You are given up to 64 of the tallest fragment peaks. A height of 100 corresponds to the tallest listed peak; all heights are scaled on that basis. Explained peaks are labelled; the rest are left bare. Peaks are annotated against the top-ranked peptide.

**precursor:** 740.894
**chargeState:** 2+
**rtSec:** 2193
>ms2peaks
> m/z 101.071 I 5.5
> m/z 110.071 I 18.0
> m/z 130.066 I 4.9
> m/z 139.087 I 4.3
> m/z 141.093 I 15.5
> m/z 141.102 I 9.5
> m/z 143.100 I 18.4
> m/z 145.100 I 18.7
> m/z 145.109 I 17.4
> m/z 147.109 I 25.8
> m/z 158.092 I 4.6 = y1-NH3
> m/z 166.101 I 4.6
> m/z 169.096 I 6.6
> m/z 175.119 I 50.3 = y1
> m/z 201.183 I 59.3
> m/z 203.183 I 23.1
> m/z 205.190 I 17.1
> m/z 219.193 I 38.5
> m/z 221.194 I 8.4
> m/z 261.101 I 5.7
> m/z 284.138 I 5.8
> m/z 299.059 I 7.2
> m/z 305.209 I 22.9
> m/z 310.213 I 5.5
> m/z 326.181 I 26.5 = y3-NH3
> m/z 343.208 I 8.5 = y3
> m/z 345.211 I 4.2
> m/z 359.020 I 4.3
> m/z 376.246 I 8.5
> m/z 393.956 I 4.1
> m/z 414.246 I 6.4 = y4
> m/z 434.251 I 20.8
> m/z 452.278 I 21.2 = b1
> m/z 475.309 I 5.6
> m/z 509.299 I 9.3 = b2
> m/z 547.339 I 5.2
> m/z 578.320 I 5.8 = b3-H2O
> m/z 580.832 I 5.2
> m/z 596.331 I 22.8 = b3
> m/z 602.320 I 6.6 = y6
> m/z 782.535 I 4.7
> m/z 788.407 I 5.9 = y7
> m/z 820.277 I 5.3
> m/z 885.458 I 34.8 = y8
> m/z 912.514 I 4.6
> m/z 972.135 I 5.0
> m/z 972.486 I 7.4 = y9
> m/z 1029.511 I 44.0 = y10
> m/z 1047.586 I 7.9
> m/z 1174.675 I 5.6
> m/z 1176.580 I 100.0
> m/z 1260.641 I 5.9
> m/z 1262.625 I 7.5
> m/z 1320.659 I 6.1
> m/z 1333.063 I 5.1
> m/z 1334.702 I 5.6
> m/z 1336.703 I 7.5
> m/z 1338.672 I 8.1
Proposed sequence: (itraq8)-FGSPWTSAPAR
Conf.: almost certain
Theoretical neutral mass: 1479.7777 Da | Matched intensity: 30% | Cleavages seen: 8 of 10 | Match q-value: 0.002 | From protein: Reverse transcriptase Ty1/copia-type domain-containing protein (PCOR1329_LOCUS85244, A0ABN9YK40) | Protein positions: 1345-1355 | Precursor neutral mass: 1479.773 Da

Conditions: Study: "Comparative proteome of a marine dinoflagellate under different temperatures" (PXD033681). organism=Prorocentrum donghaiense. Recorded for this sample: material: cells; medium: K medium in filtered seawater (30 psu); itraq mix: 19, 22, 25 and 28 °C, two biological replicates each. Protease used: trypsin. Fragmentation was carried out by HCD, with Q Exactive as the instrument.